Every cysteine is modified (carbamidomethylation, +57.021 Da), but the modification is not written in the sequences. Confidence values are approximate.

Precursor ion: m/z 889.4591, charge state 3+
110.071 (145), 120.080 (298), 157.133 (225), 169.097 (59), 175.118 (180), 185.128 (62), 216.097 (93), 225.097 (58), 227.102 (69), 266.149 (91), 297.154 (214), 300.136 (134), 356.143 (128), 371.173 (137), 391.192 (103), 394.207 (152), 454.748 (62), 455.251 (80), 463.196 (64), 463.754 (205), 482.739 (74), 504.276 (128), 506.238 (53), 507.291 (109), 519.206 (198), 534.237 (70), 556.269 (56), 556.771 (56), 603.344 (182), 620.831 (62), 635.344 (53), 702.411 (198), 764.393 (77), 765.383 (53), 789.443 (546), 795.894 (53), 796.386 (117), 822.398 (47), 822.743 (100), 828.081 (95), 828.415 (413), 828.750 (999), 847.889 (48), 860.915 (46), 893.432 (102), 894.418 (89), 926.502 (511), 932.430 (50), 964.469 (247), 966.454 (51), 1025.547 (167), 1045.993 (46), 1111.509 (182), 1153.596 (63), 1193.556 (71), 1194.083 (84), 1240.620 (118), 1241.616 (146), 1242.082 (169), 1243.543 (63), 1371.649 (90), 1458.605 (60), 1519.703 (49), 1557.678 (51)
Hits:
#1 AIPPAQLQEEAFMSQVHSVVLSER (0.90)
Modifications: none
Formula: C117H188N32O37S
Monoisotopic mass: 2665.3534 Da
Explained intensity: 43%
Bond coverage: 9 of 23
Protein: Carabin (TBC1D10C, Q8IV04)
Position in protein: 317-340
Observed mass: 2665.355 Da
Order not shown by the fragments: A1-I2, P3-M13, S14-V16, S22-E23
Fragment matches: H immonium 110.071; F immonium 120.080; a2 157.133; y1 175.118; b2 185.128; PPA internal 266.149; PAQ internal 297.154; y3 391.192; PPAQ internal 394.207; y8-H2O++ 454.748; y8++ 463.754; y4 504.276; PPAQL internal 507.291; y5 603.344; y11++ 620.831; PPAQLQ internal 635.344; y6 702.411; y7 789.443; y22+++ 828.081; y8 926.502; y22++ 1241.616

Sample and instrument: The sample comes from Homo sapiens. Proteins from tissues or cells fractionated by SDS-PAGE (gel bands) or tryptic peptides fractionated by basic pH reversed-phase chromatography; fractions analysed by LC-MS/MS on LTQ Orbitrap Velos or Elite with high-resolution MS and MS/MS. Experimental condition: clinical group: histologically normal; time: adult; material: CD8+ T cells; extract: basic reversed-phase peptide fractionation; method: basic reversed-phase fractionation, LTQ Orbitrap Elite; fraction: 20. Protease for the digest: trypsin. How were the ions fragmented? By HCD.